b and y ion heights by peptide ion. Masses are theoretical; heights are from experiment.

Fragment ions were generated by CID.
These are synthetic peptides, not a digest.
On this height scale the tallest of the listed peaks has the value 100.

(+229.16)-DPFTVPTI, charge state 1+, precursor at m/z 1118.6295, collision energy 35
  (345.197,6) "b(1)"
  (589.318,6) "b(3)"
  (690.366,26) "b(4)"
  (774.440,7) "y(7)"
  (789.434,100) "b(5)"
  (886.487,2) "b(6)"
  (987.535,5) "b(7)"

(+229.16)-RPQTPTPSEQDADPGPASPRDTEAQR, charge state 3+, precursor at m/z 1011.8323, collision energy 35
  (374.215,1) "y(3)"
  (604.305,3) "y(5)"
  (691.345,100) "y(13)++"
  (784.377,2) "y(15)++"
  (826.908,4) "b(13)++"
  (1215.596,3) "b(21)++"
  (1324.613,2) "y(25)++"
  (1330.641,1) "b(23)++"
  (1381.682,2) "y(13)"
  (1466.744,4) "b(11)"
  (1652.808,33) "b(13)"

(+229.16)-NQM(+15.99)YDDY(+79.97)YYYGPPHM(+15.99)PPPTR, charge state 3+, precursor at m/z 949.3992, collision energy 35
  (344.213,2) "b(1)"
  (373.219,3) "y(3)"
  (426.213,4) "y(7)++"
  (470.272,7) "y(4)"
  (472.272,5) "b(2)"
  (474.740,4) "y(8)++"
  (523.266,36) "y(9)++"
  (551.777,25) "y(10)++"
  (567.325,100) "y(5)"
  (619.307,8) "b(3)"
  (633.308,8) "y(11)++"
  (714.360,16) "y(6)"
  (714.840,2) "y(12)++"
  (782.370,8) "b(4)"
  (796.372,4) "y(13)++"
  (851.419,6) "y(7)"
  (897.397,16) "b(5)"
  (917.887,39) "y(14)++"
  (975.400,9) "y(15)++"
  (1012.424,19) "b(6)"
  (1032.914,2) "y(16)++"
  (1045.525,21) "y(9)"
  (1066.919,38) "b(14)++"
  (1102.546,26) "y(10)"
  (1114.445,4) "y(17)++"
  (1140.436,87) "b(15)++"
  (1188.963,3) "b(16)++"
  (1237.489,3) "b(17)++"
  (1255.454,19) "b(7)"
  (1265.609,12) "y(11)"
  (1336.539,4) "b(19)++"
  (1418.517,15) "b(8)"
  (1428.673,4) "y(12)"
  (1581.581,11) "b(9)"
  (1744.644,13) "b(10)"
  (1801.665,12) "b(11)"

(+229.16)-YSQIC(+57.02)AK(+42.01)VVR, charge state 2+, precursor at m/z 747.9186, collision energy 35
  (274.187,3) "y(2)"
  (373.256,4) "y(3)"
  (393.234,25) "b(1)"
  (480.266,13) "b(2)"
  (543.361,7) "y(4)"
  (561.794,12) "b(7)++"
  (608.324,35) "b(3)"
  (611.329,3) "b(8)++"
  (614.398,13) "y(5)"
  (721.408,26) "b(4)"
  (774.429,38) "y(6)"
  (881.439,19) "b(5)"
  (887.513,34) "y(7)"
  (952.476,21) "b(6)"
  (1015.572,26) "y(8)"
  (1102.604,100) "y(9)"
  (1122.582,35) "b(7)"
  (1221.650,27) "b(8)"
  (1320.718,23) "b(9)"